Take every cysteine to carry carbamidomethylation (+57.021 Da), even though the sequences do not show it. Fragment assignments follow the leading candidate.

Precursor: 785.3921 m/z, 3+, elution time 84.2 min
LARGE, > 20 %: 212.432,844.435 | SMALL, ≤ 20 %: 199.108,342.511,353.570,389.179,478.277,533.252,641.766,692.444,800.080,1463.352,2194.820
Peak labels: y4 = 533.252, y7 +PTL = 844.435, b5 = 478.277, int(PT) = 199.108
Rank 1: HLGGIPWTYAEDAVPTLTPCR, probability 0.60; alternatively other, probability 0.40
Neutral mass: 2353.154 Da

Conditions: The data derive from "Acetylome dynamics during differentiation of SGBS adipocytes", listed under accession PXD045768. The sample derives from Homo sapiens. Digest: trypsin. Spectrometer: Q Exactive HF.